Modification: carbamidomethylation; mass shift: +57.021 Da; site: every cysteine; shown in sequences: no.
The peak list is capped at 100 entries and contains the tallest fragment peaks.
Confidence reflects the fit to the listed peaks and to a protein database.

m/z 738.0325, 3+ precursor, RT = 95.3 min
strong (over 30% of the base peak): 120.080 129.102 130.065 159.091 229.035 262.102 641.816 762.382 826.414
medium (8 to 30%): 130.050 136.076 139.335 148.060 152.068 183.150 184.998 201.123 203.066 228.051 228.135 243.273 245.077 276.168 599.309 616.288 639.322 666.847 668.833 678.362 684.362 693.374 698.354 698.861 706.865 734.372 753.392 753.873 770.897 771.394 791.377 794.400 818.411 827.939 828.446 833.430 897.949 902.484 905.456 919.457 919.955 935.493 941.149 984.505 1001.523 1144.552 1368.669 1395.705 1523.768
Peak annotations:
148.060,y1
262.102,y2
276.168,b2
641.816,b10²⁺
1395.705,b11
698.354,b11²⁺
1523.768,b12
762.382,b12²⁺
826.414,b13²⁺
919.457,b14²⁺
130.050,y1-H2O
245.077,y2-NH3
753.392,b12-H2O²⁺
753.873,b12-NH3²⁺
120.080,imm F
159.091,imm W
698.861,b11²⁺ 13C
919.955,b14²⁺ 13C
Putative peptide: KFM(+15.99)LFREANELQQWINE (very strong, 99%)
Error: -1.2 ppm
Explained intensity: 42%
Cleavages seen: 8 of 16
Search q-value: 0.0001
From protein: Spectrin alpha chain, non-erythrocytic 1 (SPTAN1, Q13813)
Position in protein: 1093-1109
Precursor neutral mass: 2211.076 Da
Residues the ladder does not order: K1-F2, M3-E10

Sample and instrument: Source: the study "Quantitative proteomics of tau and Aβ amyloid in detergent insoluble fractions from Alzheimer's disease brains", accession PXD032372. The origin of the sample is Homo sapiens. Recorded for this sample: material: frontal cortex; clinical group: Alzheimer's disease. Protease used: Lys-N. MS2 spectra: HCD, acquired on Orbitrap Eclipse.